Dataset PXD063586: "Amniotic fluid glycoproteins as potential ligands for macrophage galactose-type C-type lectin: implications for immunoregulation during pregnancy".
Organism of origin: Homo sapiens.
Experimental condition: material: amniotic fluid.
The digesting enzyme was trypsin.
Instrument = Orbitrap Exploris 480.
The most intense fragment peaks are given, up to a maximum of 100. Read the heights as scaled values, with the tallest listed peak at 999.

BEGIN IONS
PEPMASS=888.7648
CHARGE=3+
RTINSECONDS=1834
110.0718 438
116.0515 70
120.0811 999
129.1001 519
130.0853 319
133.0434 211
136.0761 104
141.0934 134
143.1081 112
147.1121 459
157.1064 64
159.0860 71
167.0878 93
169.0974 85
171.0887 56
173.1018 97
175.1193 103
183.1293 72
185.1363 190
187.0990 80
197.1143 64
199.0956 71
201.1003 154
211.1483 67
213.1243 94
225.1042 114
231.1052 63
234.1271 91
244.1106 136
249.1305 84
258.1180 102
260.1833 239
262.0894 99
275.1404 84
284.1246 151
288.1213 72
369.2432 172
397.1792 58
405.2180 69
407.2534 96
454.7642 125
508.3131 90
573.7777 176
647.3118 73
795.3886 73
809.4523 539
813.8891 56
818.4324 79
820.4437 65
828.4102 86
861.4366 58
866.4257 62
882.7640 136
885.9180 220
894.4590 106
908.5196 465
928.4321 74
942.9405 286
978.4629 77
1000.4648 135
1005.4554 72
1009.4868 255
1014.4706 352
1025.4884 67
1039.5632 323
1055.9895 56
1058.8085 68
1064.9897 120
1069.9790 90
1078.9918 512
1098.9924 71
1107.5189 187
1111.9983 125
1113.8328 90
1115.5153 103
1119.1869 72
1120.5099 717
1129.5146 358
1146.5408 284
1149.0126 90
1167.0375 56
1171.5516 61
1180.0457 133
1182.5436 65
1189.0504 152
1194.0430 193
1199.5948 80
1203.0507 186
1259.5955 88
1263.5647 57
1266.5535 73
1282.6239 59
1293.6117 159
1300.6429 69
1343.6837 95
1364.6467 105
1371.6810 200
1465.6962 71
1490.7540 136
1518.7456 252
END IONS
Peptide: LVRPEVDVMC[Carbamidomethyl]TAFHDNE[Methyl]ETFLK (confidence 80%); LVRPEVDVMC[Carbamidomethyl]TAFHDNEE[Methyl]TFLK (confidence 10%)
Protein match: Albumin (ALB, P02768)
Protein positions: 139-160
Protein's organism: Homo sapiens
Peak assignments for the first candidate:
- 110.0718: imm. H
- 120.0811: imm. F
- 130.0853: y1-NH3
- 133.0434: imm. C(cam)
- 147.1121: y1
- 185.1363: b3²⁺
- 454.7642: b8²⁺
- 508.3131: y4
- 573.7777: y9²⁺
- 647.3118: y10²⁺
- 809.4523: b7
- 828.4102: b14²⁺
- 882.7640: precursor-H2O³⁺
- 885.9180: b15²⁺
- 894.4590: y7
- 908.5196: b8
- 928.4321: y15²⁺
- 942.9405: b16²⁺
- 1005.4554: b17-H2O²⁺
- 1009.4868: y8
- 1014.4706: b17²⁺
- 1039.5632: b9
- 1069.9790: b18-H2O²⁺
- 1078.9918: b18²⁺
- 1120.5099: b19-H2O²⁺
- 1129.5146: b19²⁺
- 1146.5408: y9
- 1194.0430: b20-H2O²⁺
- 1199.5948: b10
- 1203.0507: b20²⁺
- 1259.5955: b21²⁺
- 1282.6239: b11-H2O
- 1293.6117: y10
- 1300.6429: b11
- 1343.6837: a12
- 1364.6467: y11
- 1371.6810: b12
- 1465.6962: y12
- 1490.7540: a13
- 1518.7456: b13